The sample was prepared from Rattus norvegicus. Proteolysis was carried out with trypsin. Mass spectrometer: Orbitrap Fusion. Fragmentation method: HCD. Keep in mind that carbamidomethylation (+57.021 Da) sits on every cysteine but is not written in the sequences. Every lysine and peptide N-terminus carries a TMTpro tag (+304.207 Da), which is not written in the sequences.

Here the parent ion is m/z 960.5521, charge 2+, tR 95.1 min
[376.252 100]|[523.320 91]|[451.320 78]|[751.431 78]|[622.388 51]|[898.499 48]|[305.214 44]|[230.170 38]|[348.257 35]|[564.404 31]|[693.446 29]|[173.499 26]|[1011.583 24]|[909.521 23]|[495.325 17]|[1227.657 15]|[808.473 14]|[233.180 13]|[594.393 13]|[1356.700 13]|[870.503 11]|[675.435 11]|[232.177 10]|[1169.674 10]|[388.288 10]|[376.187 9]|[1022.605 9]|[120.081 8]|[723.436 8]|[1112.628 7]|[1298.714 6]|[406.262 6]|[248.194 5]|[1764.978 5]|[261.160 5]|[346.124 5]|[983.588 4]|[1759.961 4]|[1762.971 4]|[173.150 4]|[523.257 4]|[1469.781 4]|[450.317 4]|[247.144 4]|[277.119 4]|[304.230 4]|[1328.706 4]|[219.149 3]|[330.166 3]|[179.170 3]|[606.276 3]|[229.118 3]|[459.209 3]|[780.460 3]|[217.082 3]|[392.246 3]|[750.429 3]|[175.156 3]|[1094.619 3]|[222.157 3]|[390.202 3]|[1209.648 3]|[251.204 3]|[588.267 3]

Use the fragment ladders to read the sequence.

Given a precursor m/z of 960.5521 and a charge of 2+, the neutral mass equals 1919.090 Da.

The y series goes from the C-terminus, and its starting value is water plus a proton (19.018):
y1 451.320: +432.302 = K(+304.21)
y2 564.404: +113.084 = L/I
y3 693.446: +129.042 = E
y4 808.473: +115.027 = D
y5 909.521: +101.048 = T
y6 1022.605: +113.084 = L/I
y7 1169.674: +147.069 = F
y8 1298.714: +129.040 = E
Subtracting the last y ion from MH+: 621.38 = residues left unassigned

The b series goes from the N-terminus, and its starting value is a proton (1.007):
b1 376.252: +375.245 = A with the terminal +304.21
b2 523.320: +147.068 = F
b3 622.388: +99.068 = V
b4 751.431: +129.043 = E
b5 898.499: +147.068 = F
b6 1011.583: +113.084 = L/I
b7 1112.628: +101.045 = T
b8 1227.657: +115.029 = D
b9 1356.700: +129.043 = E
b10 1469.781: +113.081 = L/I
MH+ less water exceeds the last b ion by 432.31, corresponding to K(+304.21)

Matched peptide: AFVEFLTDEIK. Calculated mass: 1919.090 Da. Note that the steps do not separate L from I.

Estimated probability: 0.99
Interpreted peaks: 120.08 (imm F) | 217.08 (TD internal) | 219.15 (FV-CO internal) | 229.12 (VE internal) | 247.14 (FV internal) | 261.16 (FL internal) | 277.12 (EF internal) | 305.21 (cleaved tag) | 330.17 (LTD internal) | 346.12 (TDE internal) | 348.26 (a1) | 376.19 (FVE internal) | 376.25 (b1) | 390.20 (EFL internal) | 451.32 (y1) | 459.21 (LTDE internal) | 495.33 (a2) | 523.26 (FVEF internal) | 523.32 (b2) | 564.40 (y2) | 594.39 (a3) | 622.39 (b3) | 675.44 (y3-H2O) | 693.45 (y3) | 723.44 (a4) | 751.43 (b4) | 808.47 (y4) | 870.50 (a5) | 898.50 (b5) | 909.52 (y5) | 983.59 (a6) | 1011.58 (b6) | 1022.61 (y6) | 1094.62 (b7-H2O) | 1112.63 (b7) | 1169.67 (y7) | 1209.65 (b8-H2O) | 1227.66 (b8) | 1298.71 (y8) | 1328.71 (a9) | 1356.70 (b9) | 1469.78 (b10)